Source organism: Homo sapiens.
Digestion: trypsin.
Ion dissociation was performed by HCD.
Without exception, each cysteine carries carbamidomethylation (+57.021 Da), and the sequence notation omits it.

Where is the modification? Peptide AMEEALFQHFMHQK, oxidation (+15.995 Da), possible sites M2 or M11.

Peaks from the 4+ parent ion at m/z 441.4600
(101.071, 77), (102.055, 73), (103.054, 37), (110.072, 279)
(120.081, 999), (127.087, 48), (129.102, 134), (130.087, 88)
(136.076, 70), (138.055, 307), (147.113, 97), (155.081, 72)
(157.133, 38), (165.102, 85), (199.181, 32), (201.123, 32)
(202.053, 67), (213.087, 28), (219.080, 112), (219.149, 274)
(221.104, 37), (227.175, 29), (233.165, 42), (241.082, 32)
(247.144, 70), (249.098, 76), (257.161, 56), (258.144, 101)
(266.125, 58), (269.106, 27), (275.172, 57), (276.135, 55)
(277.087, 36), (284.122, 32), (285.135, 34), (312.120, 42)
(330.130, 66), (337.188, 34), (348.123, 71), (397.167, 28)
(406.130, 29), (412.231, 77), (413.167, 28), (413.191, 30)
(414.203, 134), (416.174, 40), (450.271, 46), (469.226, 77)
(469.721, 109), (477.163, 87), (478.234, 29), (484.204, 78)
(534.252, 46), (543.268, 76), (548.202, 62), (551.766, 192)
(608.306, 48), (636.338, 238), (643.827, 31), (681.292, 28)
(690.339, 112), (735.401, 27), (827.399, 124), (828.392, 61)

Supporting ion data: y6^2+ at 414.203, y8^2+ at 551.766 and y6 at 827.399. Fit: M2, not M11. M2 bears the modification, and the peptide is AM[Oxidation]EEALFQHFMHQK.

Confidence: confident, 99%
Identified fragments: imm(F) at 120.081, imm(H) at 110.072, y8^2+ at 551.766, y1-18 at 129.102, y6^2+ at 414.203, y6 at 827.399, b2 at 219.080, y5 at 690.339, y7-17^2+ at 469.721, y2-17 at 258.144, y1 at 147.113, y1-17 at 130.087, b4 at 477.163, b5-64 at 484.204, imm(Q) at 101.071, y3 at 412.231, y4 at 543.268, imm(E) at 102.055, b2-64 at 155.081, b3 at 348.123, internal EEA at 330.130, b5 at 548.202, internal QH at 266.125, y2 at 275.172, y2-18 at 257.161, internal FQ at 276.135, y9^2+ at 608.306, internal EEA-18 at 312.120, internal HFM at 416.174, internal M[Oxidation]E at 277.087, internal HF at 285.135, b3-64 at 284.122, y10^2+ at 643.827, internal FQH at 413.191, internal M[Oxidation]EE at 406.130, y7^2+ at 478.234, internal MHQ at 397.167, b4-64 at 413.167, internal MH at 269.106